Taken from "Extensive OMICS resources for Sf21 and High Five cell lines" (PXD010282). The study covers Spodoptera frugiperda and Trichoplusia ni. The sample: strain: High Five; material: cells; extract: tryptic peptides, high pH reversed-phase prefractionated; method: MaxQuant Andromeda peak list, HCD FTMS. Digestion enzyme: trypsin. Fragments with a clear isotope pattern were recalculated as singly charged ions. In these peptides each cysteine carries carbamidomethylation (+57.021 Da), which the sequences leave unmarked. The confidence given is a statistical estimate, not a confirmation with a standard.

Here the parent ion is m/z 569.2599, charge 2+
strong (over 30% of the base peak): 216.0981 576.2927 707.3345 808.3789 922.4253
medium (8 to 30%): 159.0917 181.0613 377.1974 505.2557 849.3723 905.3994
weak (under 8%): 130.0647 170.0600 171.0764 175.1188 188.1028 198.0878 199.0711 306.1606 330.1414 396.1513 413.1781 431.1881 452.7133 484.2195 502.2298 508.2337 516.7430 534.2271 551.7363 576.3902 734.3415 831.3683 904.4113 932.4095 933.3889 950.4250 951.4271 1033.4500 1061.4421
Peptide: SQNTMAQAMR
Confidence: confident
Modifications: none | Chemical formula: C43H76N16O16S2 | Monoisotopic mass: 1136.5067 Da | Share of listed intensity explained: 82% | Cleavages seen: 8 of 9 | Observed mass: 1136.505 Da | Residues whose order the peaks leave open: S1-Q2
Peaks accounted for: 175.1188 is y1 | 188.1028 is a2 | 198.0878 is b2-H2O | 199.0711 is b2-NH3 | 216.0981 is b2 | 306.1606 is y2 | 330.1414 is b3 | 377.1974 is y3 | 413.1781 is b4-H2O | 431.1881 is b4 | 452.7133 is y8-H2O 2+ | 505.2557 is y4 | 516.7430 is y9-H2O 2+ | 576.2927 is y5 | 707.3345 is y6 | 808.3789 is y7 | 904.4113 is y8-H2O | 905.3994 is y8-NH3 | 922.4253 is y8 | 1033.4500 is y9-NH3